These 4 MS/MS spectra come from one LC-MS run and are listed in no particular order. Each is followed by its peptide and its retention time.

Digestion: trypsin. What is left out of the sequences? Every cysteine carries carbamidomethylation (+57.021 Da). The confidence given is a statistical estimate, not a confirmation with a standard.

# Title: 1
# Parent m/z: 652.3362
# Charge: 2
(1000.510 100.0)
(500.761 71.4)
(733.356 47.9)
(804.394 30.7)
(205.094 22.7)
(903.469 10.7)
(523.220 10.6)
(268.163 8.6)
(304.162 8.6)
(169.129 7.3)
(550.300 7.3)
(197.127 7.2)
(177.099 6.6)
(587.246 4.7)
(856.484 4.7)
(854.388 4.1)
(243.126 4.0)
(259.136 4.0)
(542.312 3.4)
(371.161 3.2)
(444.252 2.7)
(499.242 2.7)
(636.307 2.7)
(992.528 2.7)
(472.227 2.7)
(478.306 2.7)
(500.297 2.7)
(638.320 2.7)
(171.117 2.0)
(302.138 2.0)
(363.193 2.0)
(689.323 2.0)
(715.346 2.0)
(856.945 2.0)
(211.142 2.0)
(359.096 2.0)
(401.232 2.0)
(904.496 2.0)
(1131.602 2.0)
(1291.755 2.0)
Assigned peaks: y3 363.19, y4 523.22, y5 636.31, y6 733.36, y7 804.39, y8 903.47, y9 1000.51, y9(2+) 500.76, y10(2+) 550.30, b2 205.09, b3 304.16, y6-H2O 715.35, a2 177.10, internal PICT 472.23, internal PVAPI 478.31, internal PICTD 587.25
Top hit: GFVPVAPICTDK
Certainty: confident
Could also be: none in contention
tR = 44.0 min

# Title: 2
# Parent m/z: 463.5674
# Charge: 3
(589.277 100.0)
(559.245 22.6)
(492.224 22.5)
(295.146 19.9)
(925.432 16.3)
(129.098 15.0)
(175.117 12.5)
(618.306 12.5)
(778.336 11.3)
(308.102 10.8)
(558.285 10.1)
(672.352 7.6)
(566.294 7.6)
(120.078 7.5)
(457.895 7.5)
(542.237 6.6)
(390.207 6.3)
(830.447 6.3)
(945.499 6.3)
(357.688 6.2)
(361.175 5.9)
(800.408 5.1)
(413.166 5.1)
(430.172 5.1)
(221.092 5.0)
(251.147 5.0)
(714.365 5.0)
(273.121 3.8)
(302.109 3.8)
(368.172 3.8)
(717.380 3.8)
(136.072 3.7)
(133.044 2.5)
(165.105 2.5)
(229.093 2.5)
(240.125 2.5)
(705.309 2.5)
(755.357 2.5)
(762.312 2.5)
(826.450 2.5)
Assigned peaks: y1 175.12, y4 492.22, y5 589.28, y5(2+) 295.15, y6 717.38, y7 830.45, y8 945.50, y9(2+) 566.29, b4 559.25, y2-NH3 273.12, prec-NH3(3+) 457.90
Top hit: KEWDLKPMADR
Certainty: confident
Could also be: none in contention
tR = 26.5 min

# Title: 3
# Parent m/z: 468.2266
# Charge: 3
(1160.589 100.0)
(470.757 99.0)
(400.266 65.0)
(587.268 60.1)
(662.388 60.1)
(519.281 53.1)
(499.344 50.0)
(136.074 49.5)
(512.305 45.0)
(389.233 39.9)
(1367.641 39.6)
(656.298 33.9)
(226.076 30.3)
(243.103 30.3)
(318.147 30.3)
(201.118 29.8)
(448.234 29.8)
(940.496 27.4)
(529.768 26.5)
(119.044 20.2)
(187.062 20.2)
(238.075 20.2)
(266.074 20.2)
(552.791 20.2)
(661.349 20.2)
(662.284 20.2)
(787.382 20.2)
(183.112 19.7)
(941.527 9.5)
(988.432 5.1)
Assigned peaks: y3 400.27, y4 499.34, y5 662.39, y7 940.50, y7(2+) 470.76, y9 1160.59, Y immonium 136.07
Top hit: NQGYYDYVKPR
Certainty: confident
Could also be: none in contention
tR = 27.2 min

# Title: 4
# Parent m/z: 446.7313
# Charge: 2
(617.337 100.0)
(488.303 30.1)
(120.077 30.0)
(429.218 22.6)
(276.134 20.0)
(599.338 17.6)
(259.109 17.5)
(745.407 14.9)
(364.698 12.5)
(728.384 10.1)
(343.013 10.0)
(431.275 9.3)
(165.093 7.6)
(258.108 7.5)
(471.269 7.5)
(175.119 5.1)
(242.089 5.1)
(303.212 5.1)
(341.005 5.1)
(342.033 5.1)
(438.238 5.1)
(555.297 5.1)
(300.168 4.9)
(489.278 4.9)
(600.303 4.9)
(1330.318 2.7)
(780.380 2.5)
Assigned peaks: y1 175.12, y2 303.21, y4 431.28, y5 488.30, y6 617.34, y7 745.41, b2 276.13, y5-NH3 471.27, y6-H2O 599.34, y6-NH3 600.30, y6-H2O(2+) 300.17, b2-NH3 259.11, internal QE 258.11
Top hit: FQEGAGKR
Certainty: confident
Could also be: none in contention
tR = 9.2 min